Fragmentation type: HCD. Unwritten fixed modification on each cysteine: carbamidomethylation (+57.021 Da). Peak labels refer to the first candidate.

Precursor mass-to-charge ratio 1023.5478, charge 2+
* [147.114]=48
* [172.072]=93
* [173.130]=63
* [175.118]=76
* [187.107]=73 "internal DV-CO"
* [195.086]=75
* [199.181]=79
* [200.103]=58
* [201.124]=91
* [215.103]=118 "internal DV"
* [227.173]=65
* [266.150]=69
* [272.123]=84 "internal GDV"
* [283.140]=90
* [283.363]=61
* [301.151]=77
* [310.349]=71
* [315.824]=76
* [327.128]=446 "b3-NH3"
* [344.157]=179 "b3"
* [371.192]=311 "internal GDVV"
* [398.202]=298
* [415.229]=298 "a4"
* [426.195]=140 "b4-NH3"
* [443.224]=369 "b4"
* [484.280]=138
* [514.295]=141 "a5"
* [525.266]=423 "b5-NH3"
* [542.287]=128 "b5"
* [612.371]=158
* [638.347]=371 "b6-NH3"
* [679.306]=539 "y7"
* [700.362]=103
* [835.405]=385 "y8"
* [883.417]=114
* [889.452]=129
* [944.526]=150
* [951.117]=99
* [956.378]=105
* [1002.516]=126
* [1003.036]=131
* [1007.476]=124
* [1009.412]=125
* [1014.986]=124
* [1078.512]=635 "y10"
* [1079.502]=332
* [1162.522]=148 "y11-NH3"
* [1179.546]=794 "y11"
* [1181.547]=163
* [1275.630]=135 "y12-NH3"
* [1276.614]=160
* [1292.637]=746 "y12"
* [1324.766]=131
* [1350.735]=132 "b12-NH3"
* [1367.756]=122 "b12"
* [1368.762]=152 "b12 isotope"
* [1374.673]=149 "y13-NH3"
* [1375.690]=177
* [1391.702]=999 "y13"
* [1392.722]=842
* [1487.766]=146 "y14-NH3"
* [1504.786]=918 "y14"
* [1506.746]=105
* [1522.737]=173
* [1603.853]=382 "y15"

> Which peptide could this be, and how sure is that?
  [Carbamyl]-KGDVVIVLTGWRPGSGFTN, very strong

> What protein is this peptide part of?
Pyruvate kinase PKM (PKM, P14618), residues 505 to 523.

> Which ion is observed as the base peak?
Assignment for m/z 1391.702: y13, i.e. the last 13 residues (VLTGWRPGSGFTN), charge 1+.

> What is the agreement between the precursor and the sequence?
The mass error is +5.7 ppm, as the calculated m/z is 1023.5420.